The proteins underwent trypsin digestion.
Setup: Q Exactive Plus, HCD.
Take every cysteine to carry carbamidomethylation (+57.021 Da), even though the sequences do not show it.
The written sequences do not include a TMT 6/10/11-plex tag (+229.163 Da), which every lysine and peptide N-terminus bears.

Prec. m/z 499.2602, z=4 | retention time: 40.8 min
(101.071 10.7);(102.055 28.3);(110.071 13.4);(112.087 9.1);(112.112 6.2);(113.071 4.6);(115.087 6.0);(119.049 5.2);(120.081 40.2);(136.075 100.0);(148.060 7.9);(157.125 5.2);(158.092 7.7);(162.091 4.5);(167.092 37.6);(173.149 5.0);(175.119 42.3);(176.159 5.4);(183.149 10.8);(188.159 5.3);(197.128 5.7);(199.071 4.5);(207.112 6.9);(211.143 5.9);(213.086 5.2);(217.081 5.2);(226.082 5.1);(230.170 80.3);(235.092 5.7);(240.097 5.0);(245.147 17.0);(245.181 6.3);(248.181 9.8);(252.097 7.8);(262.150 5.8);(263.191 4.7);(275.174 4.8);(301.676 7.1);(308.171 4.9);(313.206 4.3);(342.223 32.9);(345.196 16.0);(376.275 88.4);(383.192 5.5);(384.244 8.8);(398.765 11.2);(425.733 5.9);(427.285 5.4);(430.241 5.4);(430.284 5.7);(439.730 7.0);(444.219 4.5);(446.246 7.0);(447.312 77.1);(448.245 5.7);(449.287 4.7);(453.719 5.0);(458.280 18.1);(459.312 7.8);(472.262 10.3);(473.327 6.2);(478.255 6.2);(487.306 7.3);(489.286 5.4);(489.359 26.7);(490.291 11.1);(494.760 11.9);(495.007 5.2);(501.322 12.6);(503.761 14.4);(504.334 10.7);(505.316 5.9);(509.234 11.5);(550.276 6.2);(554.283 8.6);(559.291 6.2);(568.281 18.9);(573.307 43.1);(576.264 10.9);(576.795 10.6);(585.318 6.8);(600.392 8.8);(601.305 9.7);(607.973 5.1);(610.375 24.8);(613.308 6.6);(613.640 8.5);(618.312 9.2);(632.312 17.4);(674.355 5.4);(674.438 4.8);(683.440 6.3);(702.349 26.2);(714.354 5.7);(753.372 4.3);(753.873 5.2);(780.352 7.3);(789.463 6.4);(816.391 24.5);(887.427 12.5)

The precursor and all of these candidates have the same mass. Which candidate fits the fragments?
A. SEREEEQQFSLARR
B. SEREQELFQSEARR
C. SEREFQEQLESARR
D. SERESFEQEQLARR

Best fit: C

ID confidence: 0.99
What each peak is:
y1 175.119
y4 489.286
y4(2+) 245.147
y7(2+) 430.241
y8(2+) 494.760
b2 446.246
b3(2+) 301.676
b5(2+) 439.730
b6(2+) 503.761
b7(2+) 568.281
b8(2+) 632.312
b10(2+) 753.372
y1-17 158.092
y2-18 313.206
y3-18 384.244
y4-17 472.262
y5-17 601.305
y9-17(2+) 550.276
b3-17 585.318
b4-17 714.354
p-17(4+) 495.007
imm(Q) 101.071
imm(E) 102.055
imm(R-17) 112.087
imm(F) 120.081
cleaved tag 230.170
b10(2+) iso1 753.873